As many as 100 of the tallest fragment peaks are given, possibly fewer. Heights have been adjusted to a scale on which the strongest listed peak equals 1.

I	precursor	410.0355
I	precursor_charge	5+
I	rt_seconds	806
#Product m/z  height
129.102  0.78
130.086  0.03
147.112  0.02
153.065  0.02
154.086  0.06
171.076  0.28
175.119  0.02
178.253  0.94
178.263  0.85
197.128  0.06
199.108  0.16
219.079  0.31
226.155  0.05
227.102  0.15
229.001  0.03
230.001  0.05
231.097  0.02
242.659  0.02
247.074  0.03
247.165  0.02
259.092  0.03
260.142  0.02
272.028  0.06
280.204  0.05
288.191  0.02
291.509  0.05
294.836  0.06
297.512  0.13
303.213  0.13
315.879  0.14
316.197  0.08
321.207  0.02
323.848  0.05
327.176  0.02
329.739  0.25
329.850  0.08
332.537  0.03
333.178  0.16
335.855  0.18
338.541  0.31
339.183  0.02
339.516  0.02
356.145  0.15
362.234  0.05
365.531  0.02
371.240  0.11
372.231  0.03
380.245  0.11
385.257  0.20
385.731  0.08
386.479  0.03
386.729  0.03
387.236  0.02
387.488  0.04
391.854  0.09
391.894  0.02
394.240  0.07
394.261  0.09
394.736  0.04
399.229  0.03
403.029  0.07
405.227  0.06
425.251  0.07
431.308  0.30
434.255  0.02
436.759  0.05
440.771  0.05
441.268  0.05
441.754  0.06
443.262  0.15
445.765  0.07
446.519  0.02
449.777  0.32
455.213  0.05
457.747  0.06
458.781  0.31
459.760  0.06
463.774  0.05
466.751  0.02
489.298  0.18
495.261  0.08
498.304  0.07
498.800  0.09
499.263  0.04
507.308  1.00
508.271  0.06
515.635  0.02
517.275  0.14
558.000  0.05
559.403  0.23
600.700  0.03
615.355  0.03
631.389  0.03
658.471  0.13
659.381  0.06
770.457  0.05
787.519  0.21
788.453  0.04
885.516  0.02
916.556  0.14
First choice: DMKVRKSSTPEEVKKRK - high
Mods: none | Explained intensity: 52% | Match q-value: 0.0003 | Measured neutral mass: 2045.141 Da | Order not fixed by the main ion series: D1-M2, V4-S8
Fragment matches: 129.102: y1-18, 130.086: y1-17, 147.112: y1, 199.108: internal TP, 219.079: a2, 227.102: internal PE, 231.097: internal EE-28, 247.074: b2, 259.092: internal EE, 260.142: internal MK, 280.204: y4^2, 303.213: y2, 329.739: y5^2, 338.541: y8^3, 356.145: internal PEE, 385.257: y6-18^2, 394.261: y6^2, 431.308: y3, 449.777: y7-18^2, 455.213: internal PEEV, 457.747: b8-18^2, 458.781: y7^2, 466.751: b8^2, 498.304: y8-18^2, 498.800: y8-17^2, 507.308: y8^2, 508.271: b9-18^2, 517.275: b9^2, 558.000: y14^3, 559.403: y4, 600.700: y15^3, 658.471: y5, 787.519: y6, 916.556: y7

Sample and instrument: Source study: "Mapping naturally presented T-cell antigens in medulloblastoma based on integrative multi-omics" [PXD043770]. Source species: Homo sapiens. Recorded for this sample: material: brain tumor tissue; clinical group: medulloblastoma; extract: HLA class II immunoprecipitation (Tü39 and L243). Prep note: protease digestion skipped. The spectra come from Orbitrap Fusion Lumos, and fragmentation was by HCD.